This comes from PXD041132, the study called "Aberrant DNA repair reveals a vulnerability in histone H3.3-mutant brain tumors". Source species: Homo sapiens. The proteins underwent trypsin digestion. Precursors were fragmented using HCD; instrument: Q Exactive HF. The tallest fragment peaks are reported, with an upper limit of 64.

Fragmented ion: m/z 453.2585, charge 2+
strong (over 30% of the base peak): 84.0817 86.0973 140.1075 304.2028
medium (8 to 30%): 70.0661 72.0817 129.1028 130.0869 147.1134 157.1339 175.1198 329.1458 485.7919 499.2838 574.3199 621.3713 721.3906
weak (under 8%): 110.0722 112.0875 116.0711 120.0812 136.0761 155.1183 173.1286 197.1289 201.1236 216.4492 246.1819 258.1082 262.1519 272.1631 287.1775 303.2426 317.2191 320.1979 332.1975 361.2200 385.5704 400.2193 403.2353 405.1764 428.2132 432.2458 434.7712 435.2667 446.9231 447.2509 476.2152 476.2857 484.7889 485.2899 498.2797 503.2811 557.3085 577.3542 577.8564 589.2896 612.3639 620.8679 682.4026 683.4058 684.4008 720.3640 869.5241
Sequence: K(+56.03)FAADAVK (90%)
Mods: propionylation on K1
Theoretical neutral mass: 904.5018 Da
Bonds covered: 7 of 7
Protein: Transaldolase (TALDO1, P37837)
Protein's organism: Homo sapiens
Order not fixed by the main ion series: none
Peak labels: {"y_1": 147.1134, "y_2": 246.1819, "y_3": 317.2191, "y_4": 432.2458, "y_5": 503.2811, "y_6": 574.3199, "y_7": 721.3906, "b_2": 332.1975, "b_3": 403.2353, "y_1-H2O": 129.1028, "y_1-NH3": 130.0869, "a_1": 157.1339, "a_2": 304.2028, "internal AAD": 258.1082, "internal AADA": 329.1458, "internal FAAD": 405.1764, "imm(V)": 72.0817, "imm(K-NH3)": 84.0817, "imm(F)": 120.0812}